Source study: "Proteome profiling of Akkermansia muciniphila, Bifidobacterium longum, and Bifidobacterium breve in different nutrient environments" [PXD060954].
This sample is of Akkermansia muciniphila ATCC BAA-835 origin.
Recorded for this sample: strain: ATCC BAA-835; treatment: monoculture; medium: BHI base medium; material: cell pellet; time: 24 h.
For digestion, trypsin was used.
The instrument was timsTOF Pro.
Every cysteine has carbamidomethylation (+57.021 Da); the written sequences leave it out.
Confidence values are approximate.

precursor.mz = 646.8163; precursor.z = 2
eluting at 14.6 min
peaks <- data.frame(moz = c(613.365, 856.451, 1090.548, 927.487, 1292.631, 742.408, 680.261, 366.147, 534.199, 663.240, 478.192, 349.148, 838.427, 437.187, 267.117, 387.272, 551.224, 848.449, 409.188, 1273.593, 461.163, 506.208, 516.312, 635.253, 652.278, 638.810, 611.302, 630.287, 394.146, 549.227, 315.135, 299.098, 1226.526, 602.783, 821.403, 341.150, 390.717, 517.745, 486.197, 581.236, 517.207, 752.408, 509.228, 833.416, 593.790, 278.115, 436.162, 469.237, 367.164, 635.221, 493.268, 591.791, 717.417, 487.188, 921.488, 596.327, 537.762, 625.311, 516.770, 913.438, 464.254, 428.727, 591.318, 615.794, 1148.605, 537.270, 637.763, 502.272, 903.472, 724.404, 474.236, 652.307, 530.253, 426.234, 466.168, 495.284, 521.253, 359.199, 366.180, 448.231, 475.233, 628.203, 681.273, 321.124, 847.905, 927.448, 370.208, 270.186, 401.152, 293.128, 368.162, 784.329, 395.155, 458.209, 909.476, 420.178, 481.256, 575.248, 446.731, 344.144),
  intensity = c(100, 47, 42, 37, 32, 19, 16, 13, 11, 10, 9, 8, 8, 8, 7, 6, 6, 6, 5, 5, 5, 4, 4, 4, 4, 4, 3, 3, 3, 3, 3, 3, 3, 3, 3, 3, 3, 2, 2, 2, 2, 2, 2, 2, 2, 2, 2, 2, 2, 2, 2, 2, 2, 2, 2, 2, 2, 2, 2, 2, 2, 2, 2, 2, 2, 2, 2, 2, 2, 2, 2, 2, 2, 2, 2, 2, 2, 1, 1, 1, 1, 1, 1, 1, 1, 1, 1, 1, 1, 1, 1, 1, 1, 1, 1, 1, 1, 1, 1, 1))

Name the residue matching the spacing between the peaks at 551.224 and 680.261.
Here the gap is 129.037, a match for glutamate (E) with its residue mass of 129.043.

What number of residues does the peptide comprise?
11 residues.

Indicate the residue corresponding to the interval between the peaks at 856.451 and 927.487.
Delta = 71.036; match: alanine (A) (residue mass 71.037).

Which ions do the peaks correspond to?
387.272 y3 +VLR, 516.312 y4 +E, 613.365 y5 +P, 742.408 y6 +E, 856.451 y7 +N, 428.727 y7++, 927.487 y8 +A, 464.254 y8++, 1090.548 y9 +Y, 611.302 y10++ +M, 366.147 b3 +AMY, 437.187 b4 +A, 551.224 b5 +N, 680.261 b6 +E, 724.404 y6-H2O, 838.427 y7-H2O, 909.476 y8-H2O, 537.270 y9-NH3++, 602.783 y10-NH3++, 534.199 b5-NH3, 663.240 b6-NH3, 409.188 a4, 652.278 a6, 1292.631 precursor, 349.148 internal YAN, 478.192 internal YANE

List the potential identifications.
AMYANEPEVLR
Confidence: confident

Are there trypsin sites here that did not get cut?
The peptide contains none.

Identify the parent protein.
PDZ domain-containing protein (Amuc_2107, B2UPN8), residues 1393 to 1403.

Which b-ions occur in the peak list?
b3, b4, b5 and b6.